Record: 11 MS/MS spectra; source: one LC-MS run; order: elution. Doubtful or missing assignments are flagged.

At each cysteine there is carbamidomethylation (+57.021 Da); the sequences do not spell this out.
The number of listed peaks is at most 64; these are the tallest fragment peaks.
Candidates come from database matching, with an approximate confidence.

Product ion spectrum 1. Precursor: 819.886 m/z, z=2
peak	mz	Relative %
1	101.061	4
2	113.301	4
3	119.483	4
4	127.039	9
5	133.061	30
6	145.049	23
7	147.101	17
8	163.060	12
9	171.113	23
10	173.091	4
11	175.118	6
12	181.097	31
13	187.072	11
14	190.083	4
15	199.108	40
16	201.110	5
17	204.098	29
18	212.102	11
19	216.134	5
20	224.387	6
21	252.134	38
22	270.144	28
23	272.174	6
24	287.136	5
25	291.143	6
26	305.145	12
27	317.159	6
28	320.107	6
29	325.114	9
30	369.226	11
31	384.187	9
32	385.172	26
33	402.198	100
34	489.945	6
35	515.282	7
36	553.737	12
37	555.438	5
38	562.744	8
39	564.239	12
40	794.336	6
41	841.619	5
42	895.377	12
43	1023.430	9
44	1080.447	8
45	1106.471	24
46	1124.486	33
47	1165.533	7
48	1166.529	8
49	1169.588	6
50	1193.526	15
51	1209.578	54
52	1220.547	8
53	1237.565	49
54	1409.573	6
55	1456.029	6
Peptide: YREDETTQTLPTAN - 0.99
Fragment matches:
133.061  y1
171.113  internal PT-28
173.091  internal TA
181.097  internal PT-18
187.072  y2-17
199.108  internal PT
204.098  y2
252.134  internal PTA-18
270.144  internal PTA
287.136  y3-18
305.145  y3
384.187  y4-18
385.172  y4-17
402.198  y4
515.282  y5
553.737  b9-18^2
562.744  b9^2
564.239  b4
794.336  b6
895.377  b7
1023.430  b8
1106.471  b9-18
1124.486  b9
1209.578  a10
1220.547  b10-17
1237.565  b10

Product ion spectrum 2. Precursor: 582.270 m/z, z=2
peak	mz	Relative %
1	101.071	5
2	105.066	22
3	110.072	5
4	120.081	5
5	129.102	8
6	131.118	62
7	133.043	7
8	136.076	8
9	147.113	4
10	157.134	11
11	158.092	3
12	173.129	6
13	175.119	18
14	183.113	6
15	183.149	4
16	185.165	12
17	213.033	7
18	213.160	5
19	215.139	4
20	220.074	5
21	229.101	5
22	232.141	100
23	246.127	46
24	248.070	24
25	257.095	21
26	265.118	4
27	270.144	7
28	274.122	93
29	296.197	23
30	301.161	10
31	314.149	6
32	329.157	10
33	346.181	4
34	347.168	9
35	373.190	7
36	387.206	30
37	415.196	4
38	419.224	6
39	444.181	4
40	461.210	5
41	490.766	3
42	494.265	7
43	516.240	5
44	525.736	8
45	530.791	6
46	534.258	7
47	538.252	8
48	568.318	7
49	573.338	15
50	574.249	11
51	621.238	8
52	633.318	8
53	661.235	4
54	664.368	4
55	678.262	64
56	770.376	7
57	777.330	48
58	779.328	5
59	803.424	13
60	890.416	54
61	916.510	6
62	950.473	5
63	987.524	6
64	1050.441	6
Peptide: LCLVGCNN[+0.9840]GR - 0.95
Fragment matches:
133.043  immonium C(cam)
158.092  y1-17
175.119  y1
185.165  internal LV-28
213.160  internal LV
232.141  y2
246.127  a2
274.122  b2
329.157  y3-18
347.168  y3
373.190  internal CLV
387.206  b3
444.181  y4-17
461.210  y4
621.238  y5
661.235  y6-17
678.262  y6
777.330  y7
890.416  y8
1050.441  y9

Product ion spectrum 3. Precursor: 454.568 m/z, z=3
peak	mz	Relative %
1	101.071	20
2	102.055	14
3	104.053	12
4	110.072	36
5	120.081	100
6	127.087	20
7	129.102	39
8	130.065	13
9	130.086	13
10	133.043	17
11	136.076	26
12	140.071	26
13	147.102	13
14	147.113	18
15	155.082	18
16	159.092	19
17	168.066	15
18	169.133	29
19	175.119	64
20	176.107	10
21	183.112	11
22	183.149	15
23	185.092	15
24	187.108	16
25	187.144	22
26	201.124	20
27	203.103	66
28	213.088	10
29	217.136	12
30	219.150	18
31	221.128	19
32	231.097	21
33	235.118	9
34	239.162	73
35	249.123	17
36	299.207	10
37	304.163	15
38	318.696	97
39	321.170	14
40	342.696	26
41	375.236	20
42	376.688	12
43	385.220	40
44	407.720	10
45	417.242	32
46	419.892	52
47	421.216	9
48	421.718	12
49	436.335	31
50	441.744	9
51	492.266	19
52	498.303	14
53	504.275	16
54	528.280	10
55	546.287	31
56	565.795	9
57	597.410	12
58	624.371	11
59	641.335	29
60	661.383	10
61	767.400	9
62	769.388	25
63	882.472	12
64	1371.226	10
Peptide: TEFTLQHELSR picked at isotope +1 - 0.99
Fragment matches:
101.071  immonium Q
102.055  immonium E
110.072  immonium H
120.081  immonium F
175.119  y1
203.103  a2
213.088  b2-18
231.097  b2
321.170  y5^2
375.236  y3
376.688  y6-17^2
441.744  y7^2
492.266  y8^2
504.275  y4
565.795  y9^2
641.335  y5
769.388  y6
882.472  y7

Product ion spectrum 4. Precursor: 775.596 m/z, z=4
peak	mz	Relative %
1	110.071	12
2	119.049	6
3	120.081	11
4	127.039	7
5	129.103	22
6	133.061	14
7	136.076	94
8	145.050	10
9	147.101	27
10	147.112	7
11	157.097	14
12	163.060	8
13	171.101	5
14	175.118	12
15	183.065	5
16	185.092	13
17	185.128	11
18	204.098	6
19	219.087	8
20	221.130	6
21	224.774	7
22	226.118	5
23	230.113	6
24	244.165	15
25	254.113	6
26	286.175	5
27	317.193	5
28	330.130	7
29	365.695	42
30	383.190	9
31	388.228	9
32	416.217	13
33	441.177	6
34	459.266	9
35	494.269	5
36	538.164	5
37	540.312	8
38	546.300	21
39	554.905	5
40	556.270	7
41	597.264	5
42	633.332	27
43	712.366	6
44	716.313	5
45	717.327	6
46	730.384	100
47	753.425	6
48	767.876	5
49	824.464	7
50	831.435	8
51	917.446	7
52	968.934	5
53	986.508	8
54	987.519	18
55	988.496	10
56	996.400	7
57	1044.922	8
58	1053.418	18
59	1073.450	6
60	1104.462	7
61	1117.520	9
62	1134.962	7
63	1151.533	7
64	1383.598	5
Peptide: GVSESHANYGAFYHNNQN[+0.9840]GGYTPSSAAAAR - 0.55; alternatively GVSESHANYGAFYHNN[+0.9840]QNGGYTPSSAAAAR - 0.15; alternatively GVSESHANYGAFYHN[+0.9840]NQNGGYTPSSAAAAR - 0.10
Fragment matches (first sequence):
110.071  immonium H
120.081  immonium F
129.103  a2
136.076  immonium Y
157.097  b2
175.118  y1
185.092  internal PS
226.118  b3-18
230.113  internal SAA
317.193  y3
365.695  y8^2
388.228  y4
416.217  y9^2
459.266  y5
546.300  y6
597.264  b6
633.332  y7
712.366  y8-18
730.384  y8
831.435  y9
996.400  b18^2
1044.922  b20-17^2
1073.450  b11
1134.962  b21^2
1383.598  b13

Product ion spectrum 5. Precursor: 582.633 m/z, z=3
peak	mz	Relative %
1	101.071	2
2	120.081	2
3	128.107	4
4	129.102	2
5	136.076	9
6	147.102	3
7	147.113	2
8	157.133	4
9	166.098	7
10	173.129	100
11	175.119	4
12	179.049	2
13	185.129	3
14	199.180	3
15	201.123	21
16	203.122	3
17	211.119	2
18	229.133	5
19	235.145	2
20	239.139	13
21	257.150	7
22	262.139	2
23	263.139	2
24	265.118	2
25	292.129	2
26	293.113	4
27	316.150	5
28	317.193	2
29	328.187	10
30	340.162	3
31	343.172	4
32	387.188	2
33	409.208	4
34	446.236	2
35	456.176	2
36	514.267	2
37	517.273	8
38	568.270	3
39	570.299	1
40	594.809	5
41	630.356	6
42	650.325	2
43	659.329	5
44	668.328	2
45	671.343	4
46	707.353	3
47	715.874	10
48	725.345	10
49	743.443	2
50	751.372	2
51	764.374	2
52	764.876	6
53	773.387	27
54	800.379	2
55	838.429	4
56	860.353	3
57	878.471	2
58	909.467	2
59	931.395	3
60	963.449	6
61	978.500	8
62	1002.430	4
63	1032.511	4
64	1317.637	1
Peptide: MREEGEAGAALLAEAAR picked at isotope +1 - 0.90
Fragment matches:
175.119  y1
229.133  y2-17
317.193  y3
446.236  y4
517.273  y5
630.356  y6
650.325  b13^2
743.443  y7
860.353  b8
931.395  b9
1002.430  b10

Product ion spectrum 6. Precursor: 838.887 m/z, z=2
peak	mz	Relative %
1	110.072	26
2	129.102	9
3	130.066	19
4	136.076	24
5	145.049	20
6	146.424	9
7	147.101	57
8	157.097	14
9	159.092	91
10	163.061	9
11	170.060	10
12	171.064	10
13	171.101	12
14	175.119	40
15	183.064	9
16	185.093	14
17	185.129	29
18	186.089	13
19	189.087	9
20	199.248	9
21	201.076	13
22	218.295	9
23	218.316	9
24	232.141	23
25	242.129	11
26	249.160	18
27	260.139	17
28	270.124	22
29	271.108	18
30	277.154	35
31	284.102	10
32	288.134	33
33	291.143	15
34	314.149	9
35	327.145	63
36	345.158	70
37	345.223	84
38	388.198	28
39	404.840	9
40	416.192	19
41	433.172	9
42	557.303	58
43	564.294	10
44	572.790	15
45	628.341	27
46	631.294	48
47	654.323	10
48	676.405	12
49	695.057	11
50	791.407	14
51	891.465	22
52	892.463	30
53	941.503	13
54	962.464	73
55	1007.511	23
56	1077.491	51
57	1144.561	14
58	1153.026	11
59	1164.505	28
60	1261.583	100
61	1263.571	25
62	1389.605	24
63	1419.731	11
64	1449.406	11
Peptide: WTGAPSN[+0.9840]GNYAPDLGR - 0.99
Fragment matches:
136.076  immonium Y
157.097  internal PS-28
159.092  immonium W
175.119  y1
185.093  internal PS
232.141  y2
260.139  a2
270.124  b2-18
288.134  b2
327.145  b3-18
345.158  b3
345.223  y3
388.198  a4
416.192  b4
557.303  y5
628.341  y6
631.294  y12^2
791.407  y7
962.464  y9
1077.491  y10
1261.583  y12

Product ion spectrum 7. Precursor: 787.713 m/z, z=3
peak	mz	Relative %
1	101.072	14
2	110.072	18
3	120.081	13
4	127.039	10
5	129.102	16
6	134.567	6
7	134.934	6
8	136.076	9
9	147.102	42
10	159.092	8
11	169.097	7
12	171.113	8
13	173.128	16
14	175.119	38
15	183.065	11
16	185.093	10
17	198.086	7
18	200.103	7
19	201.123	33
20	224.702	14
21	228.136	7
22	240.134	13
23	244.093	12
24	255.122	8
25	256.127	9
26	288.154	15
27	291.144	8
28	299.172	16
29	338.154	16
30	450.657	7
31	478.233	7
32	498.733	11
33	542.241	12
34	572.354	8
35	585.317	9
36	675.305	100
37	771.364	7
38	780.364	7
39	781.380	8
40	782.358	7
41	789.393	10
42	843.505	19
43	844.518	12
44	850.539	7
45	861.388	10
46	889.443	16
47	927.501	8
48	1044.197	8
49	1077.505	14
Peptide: SLSPAAGGPSGWNTSTTLPSSNDR picked at isotope +1 - 0.90
Fragment matches:
159.092  immonium W
173.128  a2
175.119  y1
200.103  internal AAG
201.123  b2
240.134  internal PAA
256.127  internal SPA
288.154  b3
338.154  y6^2
675.305  y6
771.364  y7-17
781.380  precursor-18^3
889.443  y8
1077.505  y10

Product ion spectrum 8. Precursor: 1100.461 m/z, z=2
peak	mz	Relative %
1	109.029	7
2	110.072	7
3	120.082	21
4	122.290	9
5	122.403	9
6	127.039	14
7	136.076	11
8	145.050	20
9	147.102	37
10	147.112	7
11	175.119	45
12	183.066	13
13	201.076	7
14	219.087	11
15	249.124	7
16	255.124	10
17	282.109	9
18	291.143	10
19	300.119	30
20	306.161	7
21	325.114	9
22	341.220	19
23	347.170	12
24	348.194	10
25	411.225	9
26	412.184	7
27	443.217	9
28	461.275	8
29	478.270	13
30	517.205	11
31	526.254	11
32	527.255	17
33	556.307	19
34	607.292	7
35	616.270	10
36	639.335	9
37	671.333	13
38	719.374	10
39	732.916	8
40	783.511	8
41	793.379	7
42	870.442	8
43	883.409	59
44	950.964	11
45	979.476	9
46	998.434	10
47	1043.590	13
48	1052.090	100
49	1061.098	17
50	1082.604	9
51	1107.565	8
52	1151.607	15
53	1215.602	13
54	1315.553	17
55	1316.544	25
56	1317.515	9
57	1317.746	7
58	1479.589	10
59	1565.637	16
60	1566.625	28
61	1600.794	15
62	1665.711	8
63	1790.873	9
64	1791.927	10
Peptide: GFGDGTVSYGMEDPDDIHMR picked at isotope +1 - 0.90
Fragment matches:
110.072  immonium H
120.082  immonium F
136.076  immonium Y
175.119  y1
306.161  y2
443.217  y3
517.205  b6-18
556.307  y4
616.270  b7-18
671.333  y5
883.409  y7
998.434  y8
1315.553  y11
1565.637  y13

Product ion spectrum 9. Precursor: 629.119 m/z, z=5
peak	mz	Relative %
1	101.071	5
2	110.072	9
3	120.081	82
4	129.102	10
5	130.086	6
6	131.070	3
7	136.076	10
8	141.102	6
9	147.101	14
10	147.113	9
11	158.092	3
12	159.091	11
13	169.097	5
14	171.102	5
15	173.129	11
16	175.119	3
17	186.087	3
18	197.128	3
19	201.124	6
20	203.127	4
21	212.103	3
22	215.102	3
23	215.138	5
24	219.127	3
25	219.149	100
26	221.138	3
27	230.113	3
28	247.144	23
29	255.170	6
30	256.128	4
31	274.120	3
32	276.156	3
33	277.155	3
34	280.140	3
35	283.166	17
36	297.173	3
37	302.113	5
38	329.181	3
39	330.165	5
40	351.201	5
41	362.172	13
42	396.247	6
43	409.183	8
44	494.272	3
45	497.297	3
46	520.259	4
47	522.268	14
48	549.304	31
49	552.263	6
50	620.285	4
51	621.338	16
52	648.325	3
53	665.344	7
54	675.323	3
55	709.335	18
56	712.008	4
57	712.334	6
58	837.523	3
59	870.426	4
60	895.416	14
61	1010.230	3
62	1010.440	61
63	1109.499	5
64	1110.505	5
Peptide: AAHELVPASIQTYNHLIHACHQAGMLEK picked at isotope +2 - 0.55
Fragment matches:
101.071  immonium Q
110.072  immonium H
129.102  y1-18
130.086  y1-17
136.076  immonium Y
147.113  y1
276.156  y2
280.140  b3
409.183  b4
494.272  a5
522.268  b5
621.338  b6

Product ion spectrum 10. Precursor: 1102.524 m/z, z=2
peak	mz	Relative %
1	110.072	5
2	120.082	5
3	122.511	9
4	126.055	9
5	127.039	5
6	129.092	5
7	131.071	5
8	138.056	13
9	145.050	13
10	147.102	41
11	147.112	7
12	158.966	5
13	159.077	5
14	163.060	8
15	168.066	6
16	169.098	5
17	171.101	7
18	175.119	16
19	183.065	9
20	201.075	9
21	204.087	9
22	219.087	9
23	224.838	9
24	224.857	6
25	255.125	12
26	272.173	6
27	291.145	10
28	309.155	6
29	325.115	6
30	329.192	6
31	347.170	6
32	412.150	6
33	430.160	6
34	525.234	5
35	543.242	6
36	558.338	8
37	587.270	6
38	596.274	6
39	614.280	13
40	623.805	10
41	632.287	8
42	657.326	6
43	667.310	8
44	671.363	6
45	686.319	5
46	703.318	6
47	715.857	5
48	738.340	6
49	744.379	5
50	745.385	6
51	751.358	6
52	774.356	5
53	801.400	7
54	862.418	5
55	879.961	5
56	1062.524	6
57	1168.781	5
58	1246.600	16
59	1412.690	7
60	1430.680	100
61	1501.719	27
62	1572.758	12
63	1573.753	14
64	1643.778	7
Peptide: ESSSGLAAAPSPSGGFGPGGGFGPR - 0.99
Fragment matches:
120.082  immonium F
169.098  internal AP
175.119  y1
272.173  y2
329.192  y3
430.160  b5-18
543.242  b6-18
614.280  b7-18
623.805  y14^2
632.287  b7
667.310  y15^2
703.318  b8
715.857  y16^2
744.379  y8
751.358  y17^2
774.356  b9
801.400  y9
1062.524  y12
1246.600  y14
1412.690  y16-18
1430.680  y16
1501.719  y17
1572.758  y18
1573.753  y18 M+1
1643.778  y19

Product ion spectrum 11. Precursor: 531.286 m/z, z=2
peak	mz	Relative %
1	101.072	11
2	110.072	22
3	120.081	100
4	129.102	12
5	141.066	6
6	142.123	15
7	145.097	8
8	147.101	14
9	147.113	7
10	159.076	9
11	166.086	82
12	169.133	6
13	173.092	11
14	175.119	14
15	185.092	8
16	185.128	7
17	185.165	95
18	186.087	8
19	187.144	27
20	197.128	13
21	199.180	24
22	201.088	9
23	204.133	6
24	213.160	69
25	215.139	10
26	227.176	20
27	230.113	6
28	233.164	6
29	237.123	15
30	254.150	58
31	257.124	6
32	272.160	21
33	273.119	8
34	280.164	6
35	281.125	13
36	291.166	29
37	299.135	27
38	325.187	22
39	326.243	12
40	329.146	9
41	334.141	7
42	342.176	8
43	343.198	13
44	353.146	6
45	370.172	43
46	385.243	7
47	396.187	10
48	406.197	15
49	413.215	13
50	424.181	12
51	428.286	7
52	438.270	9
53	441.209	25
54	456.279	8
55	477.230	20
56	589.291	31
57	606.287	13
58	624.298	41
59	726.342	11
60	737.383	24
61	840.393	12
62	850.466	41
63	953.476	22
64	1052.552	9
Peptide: GTILAPSNAAF - 0.99
Fragment matches:
120.081  immonium F
141.066  b2-18
159.076  b2
166.086  y1
237.123  y2
254.150  b3-18
257.124  internal NAA
272.160  b3
273.119  internal SNA
281.125  internal PSN-18
299.135  internal PSN
370.172  internal APSN
385.243  b4
428.286  a5
438.270  b5-18
441.209  internal PSNAA
456.279  b5
606.287  y6
737.383  b8-17

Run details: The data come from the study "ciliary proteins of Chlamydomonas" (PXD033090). This sample is of Chlamydomonas reinhardtii origin. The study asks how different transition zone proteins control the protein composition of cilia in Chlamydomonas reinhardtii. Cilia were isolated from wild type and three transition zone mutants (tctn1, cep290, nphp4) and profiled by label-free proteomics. Sample conditions: strain: 21gr (CC-1690, mt+); genotype: wild type; material: cilia. Cleaved with trypsin. Data were collected with HCD fragmentation on Q Exactive HF.